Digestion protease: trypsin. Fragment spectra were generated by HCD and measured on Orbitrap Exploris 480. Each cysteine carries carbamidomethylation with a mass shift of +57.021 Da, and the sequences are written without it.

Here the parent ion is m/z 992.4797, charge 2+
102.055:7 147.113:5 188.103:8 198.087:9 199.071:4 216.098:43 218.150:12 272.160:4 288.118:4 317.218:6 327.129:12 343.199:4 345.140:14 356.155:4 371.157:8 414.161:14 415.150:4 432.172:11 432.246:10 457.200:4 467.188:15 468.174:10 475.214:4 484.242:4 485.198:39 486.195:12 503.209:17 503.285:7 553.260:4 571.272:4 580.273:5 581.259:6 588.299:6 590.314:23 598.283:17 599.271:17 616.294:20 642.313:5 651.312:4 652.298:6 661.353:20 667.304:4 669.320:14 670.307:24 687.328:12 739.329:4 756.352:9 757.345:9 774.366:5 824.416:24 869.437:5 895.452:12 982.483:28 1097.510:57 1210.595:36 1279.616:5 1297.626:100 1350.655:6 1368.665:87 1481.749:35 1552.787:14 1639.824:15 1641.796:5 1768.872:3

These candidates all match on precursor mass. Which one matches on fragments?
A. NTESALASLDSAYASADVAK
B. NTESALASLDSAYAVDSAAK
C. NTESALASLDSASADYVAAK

A

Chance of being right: 0.99
Assigned peaks:
102.06 → Imm-E
147.11 → y1
188.10 → a2
198.09 → b2-H2O
199.07 → b2-NH3
216.10 → b2
218.15 → y2
272.16 → int SAL
288.12 → int ESA
317.22 → y3
327.13 → b3-H2O
343.20 → int SALA
345.14 → b3
414.16 → b4-H2O
415.15 → b4-NH3
432.17 → b4
432.25 → y4
475.21 → a5
485.20 → b5-H2O
503.21 → b5
503.29 → y5
588.30 → a6
590.31 → y6
598.28 → b6-H2O
599.27 → b6-NH3
616.29 → b6
661.35 → y7
669.32 → b7-H2O
670.31 → b7-NH3
687.33 → b7
756.35 → b8-H2O
774.37 → b8
824.42 → y8
869.44 → b9-H2O
895.45 → y9
982.48 → y10
1097.51 → y11
1210.60 → y12
1279.62 → y13-H2O
1297.63 → y13
1350.66 → y14-H2O
1368.67 → y14
1481.75 → y15
1552.79 → y16
1639.82 → y17
1768.87 → y18